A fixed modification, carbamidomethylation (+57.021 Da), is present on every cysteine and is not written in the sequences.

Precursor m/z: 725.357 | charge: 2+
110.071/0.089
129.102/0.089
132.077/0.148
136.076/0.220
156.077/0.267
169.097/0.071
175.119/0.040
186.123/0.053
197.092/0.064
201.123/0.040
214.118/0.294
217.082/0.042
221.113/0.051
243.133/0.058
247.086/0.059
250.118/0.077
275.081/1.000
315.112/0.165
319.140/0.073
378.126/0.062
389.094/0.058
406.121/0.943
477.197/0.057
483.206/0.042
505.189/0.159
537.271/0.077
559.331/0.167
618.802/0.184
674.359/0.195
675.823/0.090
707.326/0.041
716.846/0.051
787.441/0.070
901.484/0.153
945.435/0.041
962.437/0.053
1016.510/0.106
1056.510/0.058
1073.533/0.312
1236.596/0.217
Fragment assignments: y_4 at 559.331, y_5 at 674.359, y_6 at 787.441, y_7 at 901.484, y_8 at 1016.510, y_9 at 1073.533, y_9++ at 537.271, y_10 at 1236.596, y_10++ at 618.802, y_11++ at 675.823, b_2 at 214.118, y_1-H2O at 129.102, y_9-NH3 at 1056.510, b_2-NH3 at 197.092, a_2 at 186.123, precursor-NH3++ at 716.846, Imm-Y at 136.076
Leading candidate: VNYGDNIDQQRK
Posterior probability: 0.99
Competing matches: none
Mods: none; Formula: C60H96N20O22; Calculated mass: 1448.7008 Da; Intensity explained: 40%; Bonds covered: 8 of 11; From protein: Beta-galactosidase (GLB1L2, A0ABI0P643); Position in protein: 506-517; Organism: Bos taurus; Neutral mass: 1448.699 Da; Order not shown by the fragments: Q9-K12

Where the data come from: Source species: Bos taurus. Experimental condition: material: rod outer segment membranes. The enzyme used for digestion was trypsin. Mass spectrometer Orbitrap Exploris 480, fragmentation HCD.